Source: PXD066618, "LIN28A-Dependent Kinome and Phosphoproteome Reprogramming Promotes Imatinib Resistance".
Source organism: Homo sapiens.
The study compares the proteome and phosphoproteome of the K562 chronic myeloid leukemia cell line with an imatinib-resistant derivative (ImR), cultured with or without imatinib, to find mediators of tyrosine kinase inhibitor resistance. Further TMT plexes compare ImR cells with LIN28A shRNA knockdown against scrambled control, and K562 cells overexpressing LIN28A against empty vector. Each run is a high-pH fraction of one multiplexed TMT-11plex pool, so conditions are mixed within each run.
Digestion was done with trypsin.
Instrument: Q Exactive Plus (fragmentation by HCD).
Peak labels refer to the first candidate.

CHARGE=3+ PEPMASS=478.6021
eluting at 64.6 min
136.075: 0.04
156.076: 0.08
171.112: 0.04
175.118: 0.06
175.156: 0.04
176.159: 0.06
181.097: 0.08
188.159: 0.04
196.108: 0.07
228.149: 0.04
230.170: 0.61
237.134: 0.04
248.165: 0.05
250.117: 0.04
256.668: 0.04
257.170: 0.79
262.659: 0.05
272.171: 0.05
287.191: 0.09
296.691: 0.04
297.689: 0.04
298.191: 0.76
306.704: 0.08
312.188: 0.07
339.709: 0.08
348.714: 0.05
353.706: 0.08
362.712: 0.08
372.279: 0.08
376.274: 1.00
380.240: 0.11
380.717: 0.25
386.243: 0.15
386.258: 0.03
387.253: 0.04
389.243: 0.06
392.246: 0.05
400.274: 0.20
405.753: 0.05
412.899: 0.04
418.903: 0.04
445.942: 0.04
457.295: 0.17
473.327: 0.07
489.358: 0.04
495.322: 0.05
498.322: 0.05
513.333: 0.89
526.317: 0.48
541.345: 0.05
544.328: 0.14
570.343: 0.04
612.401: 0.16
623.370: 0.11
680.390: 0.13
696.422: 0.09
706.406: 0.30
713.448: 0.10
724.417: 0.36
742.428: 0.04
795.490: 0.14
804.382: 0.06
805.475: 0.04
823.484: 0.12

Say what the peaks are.
y1: 376.274
y2: 513.333
y2^2: 257.170
y3-17^2: 298.191
intact tag: 230.170
b4-98: 526.317
b6-98: 724.417
b2: 400.274
b3: 457.295
y3: 612.401
b7-98: 823.484
b5-98: 623.370
y4: 713.448
b1: 287.191
y4-17: 696.422
y3^2: 306.704
a2: 372.279
b6-18: 804.382
y2-18: 495.322
y5^2: 405.753
y4-17^2: 348.714
precursor-98^3: 445.942
internal VH: 237.134
internal LG: 171.112

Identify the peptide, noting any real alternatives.
(+229.16)-GLGS(+79.97)PTVHK(+229.16)
Confidence: secure

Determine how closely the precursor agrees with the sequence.
The expected m/z is 478.6021, making the error 0.0 ppm.

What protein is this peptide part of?
Fibroblast growth factor receptor 3 (FGFR3, P22607), residues 405 to 413.